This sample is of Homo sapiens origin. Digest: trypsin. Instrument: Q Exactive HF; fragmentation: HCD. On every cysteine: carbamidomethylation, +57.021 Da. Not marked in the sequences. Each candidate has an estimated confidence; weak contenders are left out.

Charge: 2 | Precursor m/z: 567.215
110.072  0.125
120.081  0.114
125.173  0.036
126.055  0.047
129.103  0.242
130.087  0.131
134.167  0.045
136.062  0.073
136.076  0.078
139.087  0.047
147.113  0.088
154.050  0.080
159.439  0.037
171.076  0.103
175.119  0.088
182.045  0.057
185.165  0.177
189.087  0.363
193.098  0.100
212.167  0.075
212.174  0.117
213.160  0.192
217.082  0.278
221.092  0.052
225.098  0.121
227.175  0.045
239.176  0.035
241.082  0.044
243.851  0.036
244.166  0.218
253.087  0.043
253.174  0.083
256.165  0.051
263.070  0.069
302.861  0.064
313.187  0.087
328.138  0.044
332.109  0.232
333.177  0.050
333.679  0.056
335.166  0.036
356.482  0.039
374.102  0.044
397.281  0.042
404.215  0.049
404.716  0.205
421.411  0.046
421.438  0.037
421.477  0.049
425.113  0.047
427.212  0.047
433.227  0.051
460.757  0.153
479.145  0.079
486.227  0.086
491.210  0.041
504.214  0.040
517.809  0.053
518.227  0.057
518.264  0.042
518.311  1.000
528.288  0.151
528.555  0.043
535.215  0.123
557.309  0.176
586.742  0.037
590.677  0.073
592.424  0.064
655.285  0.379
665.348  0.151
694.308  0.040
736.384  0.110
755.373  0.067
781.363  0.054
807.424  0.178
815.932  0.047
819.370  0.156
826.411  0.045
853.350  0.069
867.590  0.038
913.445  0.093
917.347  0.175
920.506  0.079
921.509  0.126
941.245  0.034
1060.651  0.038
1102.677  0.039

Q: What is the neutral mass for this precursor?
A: Computed: 1132.415 Da. Method: (m/z − 1.00728) × 2.

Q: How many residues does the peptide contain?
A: Residue count: 9.

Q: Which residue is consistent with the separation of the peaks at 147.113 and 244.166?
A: Subtraction gives 97.053, which matches the residue mass of proline (P) (97.053).

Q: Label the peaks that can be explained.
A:
| m/z | ion |
|---|---|
| 120.08 | imm(F) |
| 129.10 | y1-H2O |
| 130.09 | y1-NH3 |
| 147.11 | y1 |
| 189.09 | a2 |
| 217.08 | b2 |
| 244.17 | y2 |
| 313.19 | y3-H3PO4 |
| 332.11 | b3 |
| 479.15 | b4 |
| 518.23 | prec-H3PO4^2+ |
| 535.22 | prec-CH4SO^2+ |
| 557.31 | y5-H3PO4 |
| 655.29 | y5 |
| 819.37 | y7-H3PO4 |
| 853.35 | y7-CH4SO |
| 917.35 | y7 |

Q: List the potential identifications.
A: SEDM[+15.9949]PFS[+79.9663]PK, very strong

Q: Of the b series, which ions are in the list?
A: b2, b3 and b4.

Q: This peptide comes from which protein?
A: TP53-binding protein 1 (TP53BP1, Q12888), residues 259 to 267.

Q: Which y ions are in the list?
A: y1, y2, y5 and y7.